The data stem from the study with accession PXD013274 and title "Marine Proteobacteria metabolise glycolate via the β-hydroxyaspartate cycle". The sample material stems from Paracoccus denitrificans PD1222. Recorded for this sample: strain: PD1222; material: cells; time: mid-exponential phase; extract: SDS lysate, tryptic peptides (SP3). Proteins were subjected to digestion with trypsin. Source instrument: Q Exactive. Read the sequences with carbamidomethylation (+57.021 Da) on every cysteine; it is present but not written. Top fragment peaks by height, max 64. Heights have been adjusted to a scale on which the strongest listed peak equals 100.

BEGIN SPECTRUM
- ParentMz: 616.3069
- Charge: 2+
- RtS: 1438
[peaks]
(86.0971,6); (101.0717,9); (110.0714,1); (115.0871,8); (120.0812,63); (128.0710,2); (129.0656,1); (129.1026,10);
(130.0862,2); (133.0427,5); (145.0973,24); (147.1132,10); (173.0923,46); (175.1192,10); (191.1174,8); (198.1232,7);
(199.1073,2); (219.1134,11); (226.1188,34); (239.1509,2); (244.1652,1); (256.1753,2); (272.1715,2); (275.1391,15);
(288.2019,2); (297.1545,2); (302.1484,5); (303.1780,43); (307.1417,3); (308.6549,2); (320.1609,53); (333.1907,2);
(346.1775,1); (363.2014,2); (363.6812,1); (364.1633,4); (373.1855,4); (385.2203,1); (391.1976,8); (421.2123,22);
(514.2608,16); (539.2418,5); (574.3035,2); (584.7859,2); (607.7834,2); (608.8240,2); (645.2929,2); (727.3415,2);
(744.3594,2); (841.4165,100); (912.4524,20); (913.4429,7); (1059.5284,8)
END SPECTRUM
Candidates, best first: {"TAFAPQPTDQR": 0.99}
Modifications: none | Formula: C53H82N16O18 | Theoretical neutral mass: 1230.5993 Da | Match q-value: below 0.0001 | From protein: Cupin 2, conserved barrel domain protein (Pden_1043, A1B0W0) | Residues: 168-178 | Species: Paracoccus denitrificans | Measured neutral mass: 1230.599 Da | Order not fixed by the main ion series: T1-A2, P7-D9
Annotation:
m/z 175.1192: y1
m/z 303.1780: y2
m/z 308.6549: y5²⁺
m/z 744.3594: y6
m/z 841.4165: y7
m/z 421.2123: y7²⁺
m/z 912.4524: y8
m/z 1059.5284: y9
m/z 173.0923: b2
m/z 320.1609: b3
m/z 391.1976: b4
m/z 727.3415: y6-NH3
m/z 363.6812: y6-H2O²⁺
m/z 302.1484: b3-H2O
m/z 373.1855: b4-H2O
m/z 145.0973: a2
m/z 363.2014: a4
m/z 191.1174: internal AF-CO
m/z 198.1232: internal PQ-CO
m/z 199.1073: internal PT
m/z 219.1134: internal AF
m/z 226.1188: internal PQ
m/z 297.1545: internal APQ
m/z 101.0717: immonium Q
m/z 120.0812: immonium F